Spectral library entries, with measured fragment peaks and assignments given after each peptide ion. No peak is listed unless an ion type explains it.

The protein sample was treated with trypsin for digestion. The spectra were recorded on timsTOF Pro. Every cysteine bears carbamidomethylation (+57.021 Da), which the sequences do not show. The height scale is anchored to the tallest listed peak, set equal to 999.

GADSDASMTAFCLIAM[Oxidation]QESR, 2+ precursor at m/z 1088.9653
517.184	25	b6
604.214	23	b7
666.285	38	y5
717.249	12	b8-H2O
735.258	21	b8
737.318	119	y6
818.292	16	b9-H2O
836.302	40	b9
850.404	41	y7
889.329	18	b10-H2O
907.333	30	b10
963.491	29	y8
1054.406	15	b11
1123.513	37	y9
1214.442	11	b12
1270.574	10	y10
2176.918	999	precursor
ID confidence: 0.99

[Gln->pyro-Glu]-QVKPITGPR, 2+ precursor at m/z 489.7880
255.147	12	y2-NH3
256.128	12	int TGP
272.170	34	y2
312.192	28	int PIT
321.192	22	b3-H2O
329.189	23	y3
376.229	16	y7-NH3 2+
413.207	25	y4-NH3
430.238	69	y4
436.254	13	b4
481.275	19	precursor-NH3 2+
543.324	118	y5
623.348	91	y6-NH3
640.375	999	y6
690.384	17	b7-NH3
768.467	33	y7
ID confidence: 0.99

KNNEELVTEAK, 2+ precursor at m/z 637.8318
218.145	17	y2
259.092	14	int EE
329.182	27	y3-H2O
340.162	30	b3-NH3
347.192	35	y3
358.131	14	int NNE
373.131	26	int NEE
448.237	169	y4
487.175	43	int NNEE
547.305	99	y5
598.245	55	b5-NH3
615.271	105	b5
628.825	25	precursor-H2O 2+
660.389	115	y6
700.356	43	a6
710.346	16	b6-H2O
711.327	65	b6-NH3
728.353	153	b6
789.430	127	y7
810.397	39	b7-NH3
827.424	145	b7
900.468	37	y8-H2O
910.455	82	b8-H2O
918.472	83	y8
928.468	90	b8
1015.497	38	y9-NH3
1032.510	155	y9
1039.500	40	b9-H2O
1057.507	53	b9
1110.529	18	b10-H2O
1128.542	74	b10
1146.557	203	y10
1274.651	999	precursor
ID confidence: 0.99